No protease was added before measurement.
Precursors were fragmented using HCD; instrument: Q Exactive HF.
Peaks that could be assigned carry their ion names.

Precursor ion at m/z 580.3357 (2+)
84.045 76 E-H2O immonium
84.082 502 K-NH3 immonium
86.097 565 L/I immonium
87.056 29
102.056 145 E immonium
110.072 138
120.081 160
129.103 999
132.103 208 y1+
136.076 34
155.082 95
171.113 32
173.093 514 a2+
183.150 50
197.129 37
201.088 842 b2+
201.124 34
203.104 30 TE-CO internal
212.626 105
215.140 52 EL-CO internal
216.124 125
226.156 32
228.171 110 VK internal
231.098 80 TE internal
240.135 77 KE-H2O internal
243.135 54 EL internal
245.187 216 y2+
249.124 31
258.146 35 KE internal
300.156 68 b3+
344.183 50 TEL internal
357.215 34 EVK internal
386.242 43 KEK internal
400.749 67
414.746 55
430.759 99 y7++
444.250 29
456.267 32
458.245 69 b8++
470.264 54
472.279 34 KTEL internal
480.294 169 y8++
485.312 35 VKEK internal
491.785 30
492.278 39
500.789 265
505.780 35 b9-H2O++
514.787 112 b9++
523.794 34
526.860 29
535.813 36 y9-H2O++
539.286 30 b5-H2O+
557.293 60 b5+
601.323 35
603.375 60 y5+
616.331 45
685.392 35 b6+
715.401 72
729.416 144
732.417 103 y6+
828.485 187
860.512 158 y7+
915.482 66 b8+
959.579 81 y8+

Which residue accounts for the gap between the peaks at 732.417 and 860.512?
Peak-to-peak difference 128.095; matches lysine (K), residue mass 128.095.

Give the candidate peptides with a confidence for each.
- AEVKEKTELL (prob. 0.99)

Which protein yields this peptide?
Centromere protein F (CENPF, P49454), residues 2007 to 2016.

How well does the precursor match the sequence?
The mass error is +6.2 ppm, as the calculated m/z is 580.3321.

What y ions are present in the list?
y1, y2, y5, y6, y7 and y8.